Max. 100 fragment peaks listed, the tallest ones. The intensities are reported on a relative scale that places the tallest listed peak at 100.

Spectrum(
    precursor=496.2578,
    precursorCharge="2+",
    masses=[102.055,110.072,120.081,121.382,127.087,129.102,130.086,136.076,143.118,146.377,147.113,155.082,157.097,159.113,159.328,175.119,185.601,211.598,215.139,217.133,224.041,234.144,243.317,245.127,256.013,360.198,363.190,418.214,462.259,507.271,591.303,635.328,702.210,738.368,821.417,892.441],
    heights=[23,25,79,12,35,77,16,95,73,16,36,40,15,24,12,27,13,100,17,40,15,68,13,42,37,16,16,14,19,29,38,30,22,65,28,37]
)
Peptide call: VGPFEVESK
Assignment confidence: 0.99
Other possibilities: none
Formula: C45H70N10O15 | Theoretical neutral mass: 990.5022 Da | Precursor mass error: -1.2 ppm | Protein: Acetyl-coenzyme A synthetase (acsA, P39062) | Organism: Bacillus subtilis | Measured neutral mass: 990.501 Da | Order not shown by the fragments: none
Peak assignments:
102.055 E immonium
120.081 F immonium
129.102 a(2)
130.086 y(1)-NH3
147.113 y(1)
157.097 b(2)
234.144 y(2)
363.190 y(3)
418.214 y(7)²⁺
462.259 y(4)
591.303 y(5)
738.368 y(6)
892.441 y(8)

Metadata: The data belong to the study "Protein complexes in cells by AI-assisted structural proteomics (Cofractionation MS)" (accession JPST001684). Sample: Bacillus subtilis subsp. subtilis str. 168. Conditions of this sample: strain: 168. Proteins were cut into peptides with trypsin. MS instrument: Q Exactive.